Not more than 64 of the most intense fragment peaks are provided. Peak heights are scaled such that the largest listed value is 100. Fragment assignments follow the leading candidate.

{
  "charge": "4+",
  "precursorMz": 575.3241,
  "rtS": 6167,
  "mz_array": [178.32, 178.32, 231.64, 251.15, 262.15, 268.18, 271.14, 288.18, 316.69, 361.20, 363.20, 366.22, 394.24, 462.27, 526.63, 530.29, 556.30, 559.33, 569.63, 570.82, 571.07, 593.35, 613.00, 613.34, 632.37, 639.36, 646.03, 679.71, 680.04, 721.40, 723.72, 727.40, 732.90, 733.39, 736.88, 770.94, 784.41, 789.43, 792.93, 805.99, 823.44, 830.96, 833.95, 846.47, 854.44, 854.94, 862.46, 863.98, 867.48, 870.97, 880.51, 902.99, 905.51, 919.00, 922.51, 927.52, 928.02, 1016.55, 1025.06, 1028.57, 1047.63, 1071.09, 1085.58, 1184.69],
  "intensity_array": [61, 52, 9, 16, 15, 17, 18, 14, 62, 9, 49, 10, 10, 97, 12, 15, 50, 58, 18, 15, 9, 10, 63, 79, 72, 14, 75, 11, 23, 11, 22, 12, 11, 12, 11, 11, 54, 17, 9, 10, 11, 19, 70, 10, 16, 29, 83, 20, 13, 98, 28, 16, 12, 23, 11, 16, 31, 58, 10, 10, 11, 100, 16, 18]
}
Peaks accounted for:
* 262.15 = y2 +SR
* 363.20 = y3 +T
* 462.27 = y4 +V
* 231.64 = y4^2
* 288.18 = y5^2 +I
* 632.37 = y6 +G
* 316.69 = y6^2
* 366.22 = y7^2 +V
* 789.43 = y15^2
* 526.63 = y15^3
* 867.48 = y17^2 +GV
* 559.33 = z5
* 732.90 = z14^2
* 830.96 = z16^2 +VP
* 902.99 = z18^2 +SG
* 1016.55 = z20^2 +NI
* 723.72 = z21^3 +H
* 251.15 = b2 +LH
* 721.40 = b7
* 361.20 = b7^2
* 784.41 = b15^2
* 833.95 = b16^2 +V
* 556.30 = b16^3
* 862.46 = b17^2 +G
* 919.00 = b18^2 +I
* 613.00 = b18^3
* 646.03 = b19^3 +V
* 679.71 = b20^3 +T
* 268.18 = c2 +LH
* 639.36 = c6
* 1047.63 = c10
* 1184.69 = c11 +H
* 792.93 = c15^2
* 870.97 = c17^2 +VG
* 927.52 = c18^2 +I
* 1071.09 = c21^2 +VTS
* 570.82 = prec-H2O^4
* 571.07 = prec-H2O^4 iso1
* 613.34 = b18^3 iso1
* 680.04 = b20^3 iso1
* 733.39 = z14^2 iso1
* 928.02 = c18^2 iso1
Rank 1: LHNISGVPVLHDGDLVGIVTSR, 0.90
Modified residues: none
Chemical formula: C101H168N30O31
Calculated mass: 2297.2492 Da
Precursor mass error: +7.9 ppm
Intensity explained: 79%
Bonds covered: 16 of 21

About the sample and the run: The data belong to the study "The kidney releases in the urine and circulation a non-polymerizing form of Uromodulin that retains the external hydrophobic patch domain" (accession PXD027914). Recorded for this sample: organism: Homo sapiens; method: Orbitrap Fusion Lumos, trypsin digest, EThcD. Protein cleavage by trypsin. MS2 fragmentation method: EThcD.